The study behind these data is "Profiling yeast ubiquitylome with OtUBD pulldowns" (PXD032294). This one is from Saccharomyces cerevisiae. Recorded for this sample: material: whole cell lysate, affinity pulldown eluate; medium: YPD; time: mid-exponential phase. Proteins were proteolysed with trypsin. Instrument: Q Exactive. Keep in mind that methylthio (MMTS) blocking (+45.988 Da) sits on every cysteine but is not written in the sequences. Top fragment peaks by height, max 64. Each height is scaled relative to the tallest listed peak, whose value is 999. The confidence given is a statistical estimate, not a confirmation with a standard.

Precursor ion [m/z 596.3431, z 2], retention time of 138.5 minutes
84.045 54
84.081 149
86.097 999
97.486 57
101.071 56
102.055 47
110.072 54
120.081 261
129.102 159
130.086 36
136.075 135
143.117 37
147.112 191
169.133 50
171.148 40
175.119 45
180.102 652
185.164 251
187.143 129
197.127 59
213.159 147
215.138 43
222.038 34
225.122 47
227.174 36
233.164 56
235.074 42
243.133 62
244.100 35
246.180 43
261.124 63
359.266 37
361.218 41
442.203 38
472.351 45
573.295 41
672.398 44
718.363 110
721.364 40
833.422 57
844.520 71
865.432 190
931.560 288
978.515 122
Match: LM[Oxidation]SGPFALLVK
Certainty: 0.99
Modified residues: oxidation on M2
Chemical formula: C56H94N12O14S
Calculated monoisotopic mass: 1190.6733 Da
Precursor mass error: -1.4 ppm
Intensity explained: 57%
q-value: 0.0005
From protein: E3 ubiquitin-protein ligase TOM1 (TOM1, Q03280)
Location: 2873-2883
Organism: Saccharomyces cerevisiae
Precursor neutral mass: 1190.672 Da
Residues whose order the peaks leave open: L1-M2, G4-A7
Annotated peaks:
84.081	imm. K-NH3
86.097	imm. L/I
120.081	imm. F
129.102	y1-H2O
130.086	y1-NH3
147.112	y1
185.164	LV-CO internal
197.127	b2-CH4SO
213.159	LV internal
227.174	LL internal
235.074	M[Oxidation]S internal
246.180	y2
261.124	b2
359.266	y3
472.351	y4
833.422	b8
844.520	y8
931.560	y9